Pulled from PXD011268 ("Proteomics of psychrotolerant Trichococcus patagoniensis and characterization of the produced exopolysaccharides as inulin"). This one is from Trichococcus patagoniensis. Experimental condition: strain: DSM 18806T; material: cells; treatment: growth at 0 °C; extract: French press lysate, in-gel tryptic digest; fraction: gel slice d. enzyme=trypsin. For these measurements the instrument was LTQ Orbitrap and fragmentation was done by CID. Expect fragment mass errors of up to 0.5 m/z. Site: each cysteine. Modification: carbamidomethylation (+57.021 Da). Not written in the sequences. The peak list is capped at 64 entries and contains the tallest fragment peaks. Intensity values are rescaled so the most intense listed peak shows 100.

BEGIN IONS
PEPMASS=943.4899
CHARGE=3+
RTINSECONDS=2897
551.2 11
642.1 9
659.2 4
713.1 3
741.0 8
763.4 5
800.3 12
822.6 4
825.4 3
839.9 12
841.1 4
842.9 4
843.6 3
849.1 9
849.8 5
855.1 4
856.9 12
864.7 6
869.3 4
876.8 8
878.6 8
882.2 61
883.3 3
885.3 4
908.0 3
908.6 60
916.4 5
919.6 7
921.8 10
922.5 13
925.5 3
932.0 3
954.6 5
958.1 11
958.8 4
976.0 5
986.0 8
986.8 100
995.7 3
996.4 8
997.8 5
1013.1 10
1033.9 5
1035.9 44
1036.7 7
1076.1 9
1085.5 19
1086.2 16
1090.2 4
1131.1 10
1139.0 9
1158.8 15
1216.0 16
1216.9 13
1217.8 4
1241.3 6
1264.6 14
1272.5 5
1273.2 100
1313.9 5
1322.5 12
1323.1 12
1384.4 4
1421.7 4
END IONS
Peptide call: ALVNNM(+15.99)VVGVSEGFM(+15.99)KELDLVGVGYR
Confidence in the match: almost certain
Not ruled out: none found
Formula: C124H202N32O39S2
Mass error: +8.1 ppm
Cleavages seen: 15 of 25
Precursor neutral mass: 2827.448 Da
Order taken from the database: A1-L2, N5-M6, S11-E12, G13-K16, G22-R26
Matched peaks:
- y5, 551.2
- b6, 659.2
- y7, 763.4
- y14^2, 800.3
- b16^2, 855.1
- y8, 878.6
- y24^3, 882.2
- y16^2, 908.6
- b17^2, 919.6
- y17^2, 958.1
- b18^2, 976.0
- y18^2, 986.8
- b10-NH3, 996.4
- y19^2, 1035.9
- y20^2, 1085.5
- b20^2, 1090.2
- y22^2, 1216.0
- y23^2, 1273.2
- y24^2, 1323.1